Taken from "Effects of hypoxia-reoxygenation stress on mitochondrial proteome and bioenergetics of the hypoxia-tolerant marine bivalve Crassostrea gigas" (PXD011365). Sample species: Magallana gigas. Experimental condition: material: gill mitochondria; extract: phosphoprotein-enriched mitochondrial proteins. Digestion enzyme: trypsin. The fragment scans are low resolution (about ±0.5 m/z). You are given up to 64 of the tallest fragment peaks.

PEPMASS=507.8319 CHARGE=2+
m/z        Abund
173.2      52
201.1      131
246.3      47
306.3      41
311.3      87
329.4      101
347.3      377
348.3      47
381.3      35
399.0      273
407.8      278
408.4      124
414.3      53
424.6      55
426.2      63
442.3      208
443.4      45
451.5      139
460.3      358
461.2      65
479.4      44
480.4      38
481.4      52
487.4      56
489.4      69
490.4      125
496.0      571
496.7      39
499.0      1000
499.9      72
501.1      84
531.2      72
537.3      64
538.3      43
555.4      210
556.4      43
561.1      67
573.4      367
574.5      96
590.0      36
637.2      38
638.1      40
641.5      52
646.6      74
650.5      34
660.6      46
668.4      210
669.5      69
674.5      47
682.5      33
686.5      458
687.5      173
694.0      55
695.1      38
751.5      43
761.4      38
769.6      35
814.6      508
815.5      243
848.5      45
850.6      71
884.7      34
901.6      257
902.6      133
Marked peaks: y2 +VK (246.3) | y3 +T (347.3) | y4 +L (460.3) | y5 +L (573.4) | y6 +L (686.5) | y7 +Q (814.6) | y7 2+ (407.8) | y8 +S (901.6) | y8 2+ (451.5) | b2 +IS (201.1) | b4 +QL (442.3) | b5 +L (555.4) | b6 +L (668.4) | b7 +T (769.6) | y7-H2O 2+ (399.0) | b3-H2O (311.3) | b5-H2O (537.3) | b6-H2O (650.5) | b7-H2O (751.5) | b8-H2O (850.6) | a2 (173.2) | a4 (414.3) | b3 or y3-H2O (329.4) | precursor-H2O 2+ (499.0) | y4 13C (461.2) | y5 13C (574.5) | y6 13C (687.5) | y7 13C (815.5) | y8 13C (902.6)
Rank 1: ISQLLLTVK (prob. 0.99)
Precursor error: +0.8 ppm
Explained intensity: 71%
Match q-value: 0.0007
Measured neutral mass: 1013.649 Da